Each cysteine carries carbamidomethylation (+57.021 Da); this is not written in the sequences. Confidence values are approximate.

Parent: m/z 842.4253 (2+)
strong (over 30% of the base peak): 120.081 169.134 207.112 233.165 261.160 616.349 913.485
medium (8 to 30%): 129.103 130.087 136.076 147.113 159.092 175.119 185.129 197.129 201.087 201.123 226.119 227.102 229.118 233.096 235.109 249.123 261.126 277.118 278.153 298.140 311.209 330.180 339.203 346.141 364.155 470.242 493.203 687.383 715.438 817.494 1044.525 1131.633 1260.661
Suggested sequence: LFSFEFPEAPGALMK (0.90)
Mods: none
Calculated mass: 1682.8378 Da
Precursor error: -1.0 ppm
Taxon: Proteus mirabilis
Neutral mass: 1682.836 Da
Residues the ladder does not order: L1-F2, S3-F6, P7-E8, P10-L13
What each peak is:
120.081  Imm-F
129.103  y1-H2O
130.087  y1-NH3
147.113  y1
185.129  internal AL
201.087  internal EA
207.112  internal FS-CO
226.119  internal APG
227.102  internal PE
233.165  a2
235.109  internal FS
249.123  internal FE-CO
261.126  y2-NH3
261.160  b2
277.118  internal FE
278.153  y2
298.140  internal PEA
330.180  b3-H2O
339.203  internal PGAL
470.242  internal PGALM
616.349  y6
687.383  y7
913.485  y9

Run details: Species listed for the study: Candida albicans and Proteus mirabilis HI4320. Conditions of this sample: strain: HI4320; medium: KBM cell culture medium; treatment: none (unconditioned medium); time: 5 h. The digest was prepared with trypsin. Instrument | Q Exactive HF.